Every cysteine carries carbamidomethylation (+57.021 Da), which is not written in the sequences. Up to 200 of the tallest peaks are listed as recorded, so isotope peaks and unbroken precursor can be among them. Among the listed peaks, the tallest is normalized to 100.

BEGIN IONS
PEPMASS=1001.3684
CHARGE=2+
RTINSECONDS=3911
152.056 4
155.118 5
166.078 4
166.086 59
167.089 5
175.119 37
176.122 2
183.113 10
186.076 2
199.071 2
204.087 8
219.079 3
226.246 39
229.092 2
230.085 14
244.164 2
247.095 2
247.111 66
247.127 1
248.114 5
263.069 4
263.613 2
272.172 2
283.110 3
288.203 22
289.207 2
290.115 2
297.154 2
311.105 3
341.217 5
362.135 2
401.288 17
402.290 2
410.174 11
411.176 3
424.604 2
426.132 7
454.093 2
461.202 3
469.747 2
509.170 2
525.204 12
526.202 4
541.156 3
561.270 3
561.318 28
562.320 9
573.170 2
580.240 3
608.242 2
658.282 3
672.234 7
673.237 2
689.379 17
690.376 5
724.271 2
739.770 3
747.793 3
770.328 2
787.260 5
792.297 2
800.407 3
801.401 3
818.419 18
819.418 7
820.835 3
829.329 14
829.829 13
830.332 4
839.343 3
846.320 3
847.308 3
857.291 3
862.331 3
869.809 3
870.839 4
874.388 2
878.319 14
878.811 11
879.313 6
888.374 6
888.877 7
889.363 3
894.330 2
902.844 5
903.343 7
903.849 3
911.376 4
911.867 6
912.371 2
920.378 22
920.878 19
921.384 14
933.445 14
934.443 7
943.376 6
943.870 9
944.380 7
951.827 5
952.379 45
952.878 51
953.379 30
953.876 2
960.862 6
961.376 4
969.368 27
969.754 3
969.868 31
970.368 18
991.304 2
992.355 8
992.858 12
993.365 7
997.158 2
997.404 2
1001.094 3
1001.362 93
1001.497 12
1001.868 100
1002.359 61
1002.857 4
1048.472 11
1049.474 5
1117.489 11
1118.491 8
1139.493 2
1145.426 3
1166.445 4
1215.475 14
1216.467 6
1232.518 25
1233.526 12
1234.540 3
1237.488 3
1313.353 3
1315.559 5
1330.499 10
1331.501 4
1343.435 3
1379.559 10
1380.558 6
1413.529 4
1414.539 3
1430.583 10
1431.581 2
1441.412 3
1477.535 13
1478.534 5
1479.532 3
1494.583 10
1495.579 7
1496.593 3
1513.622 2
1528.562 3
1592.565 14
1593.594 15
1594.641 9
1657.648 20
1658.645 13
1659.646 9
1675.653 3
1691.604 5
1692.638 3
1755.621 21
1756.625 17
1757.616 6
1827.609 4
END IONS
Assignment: VM(ox)YDM(ox)DS(ph)DDEQCLLR
Est. probability: 0.99
Molecular formula: C76H121N20O35PS3
Calculated mass: 2000.7203 Da
Precursor mass error: +1.0 ppm
Bond coverage: 14 of 14
Precursor neutral mass: 2000.722 Da
Order not shown by the fragments: none
Marked peaks:
1001.868: prec^2+i
1001.362: prec^2
247.111: b(2)
952.878: prec-H3PO4^2+i
952.379: prec-H3PO4^2
175.119: y(1)
969.868: prec-CH4SO^2+i
953.379: prec-H3PO4^2+2i
561.318: y(4)
969.368: prec-CH4SO^2
1232.518: y(10)-H3PO4
288.203: y(2)
1755.621: y(13)
1657.648: y(13)-H3PO4
970.368: prec-CH4SO^2+2i
818.419: y(6)
1756.625: y(13)+i
689.379: y(5)
401.288: y(3)
829.329: y(13)-H3PO4^2
1592.565: y(12)
878.319: y(13)^2
1215.475: y(9)
933.445: y(7)
829.829: y(13)-H3PO4^2+i
1658.645: y(13)-H3PO4+i
1477.535: y(11)
1233.526: y(10)-H3PO4+i
992.858: prec-NH3^2
525.204: b(4)
410.174: b(3)
1117.489: y(9)-H3PO4
1048.472: y(8)
1494.583: y(12)-H3PO4
1330.499: y(10)
1379.559: y(11)-H3PO4
183.113: b(2)-CH4SO
1659.646: y(13)-H3PO4+2i
562.320: y(4)+i
1118.491: y(9)-H3PO4+i
992.355: prec-H2O^2
903.343: y(14)-H3PO4^2+i
672.234: b(5)
934.443: y(7)+i
1495.579: y(12)-H3PO4+i
426.132: int(M(ox)YD)
819.418: y(6)+i
993.365: prec-NH3^2+i
1757.616: y(13)+2i
1380.558: y(11)-H3PO4+i
1049.474: y(8)+i
1478.534: y(11)+i
951.827: y(14)^2
787.260: b(6)
248.114: b(2)+i
902.844: y(14)-H3PO4^2
690.376: y(5)+i
1827.609: b(14)
830.332: y(13)-H3PO4^2+2i
1331.501: y(10)+i
1413.529: y(11)-CH4SO
263.069: int(DM(ox))
526.202: b(4)+i
1496.593: y(12)-H3PO4+2i
800.407: y(6)-H2O
903.849: y(14)-H3PO4^2+2i
1528.562: y(12)-CH4SO
869.809: y(13)-NH3^2
1441.412: b(11)
1313.353: b(10)
1343.435: b(11)-H3PO4
846.320: y(13)-CH4SO^2
1414.539: y(11)-CH4SO+i
311.105: int(M(ox)Y)
283.110: int(M(ox)Y-CO)
747.793: y(12)-H3PO4^2
541.156: int(YDM(ox)D)
411.176: b(3)+i
461.202: b(4)-CH4SO
1479.532: y(11)+2i
953.876: prec-H3PO4^2+3i
176.122: y(1)+i
402.290: y(3)+i
673.237: b(5)+i
608.242: y(9)^2
573.170: int(M(ox)YDM(ox))
289.207: y(2)+i

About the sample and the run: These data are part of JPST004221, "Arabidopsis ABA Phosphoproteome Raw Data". Taxon: Arabidopsis thaliana. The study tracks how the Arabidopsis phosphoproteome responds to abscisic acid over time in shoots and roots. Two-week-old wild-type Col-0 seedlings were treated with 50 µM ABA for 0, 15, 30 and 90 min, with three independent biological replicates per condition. Experimental condition: strain: Col-0; genotype: wild type; material: root; treatment: abscisic acid (ABA); dose: 50 µM; time: 0 min; extract: phosphopeptide enrichment (HAMMOC). Digestion: trypsin. Instrument: Q Exactive; fragmentation: HCD.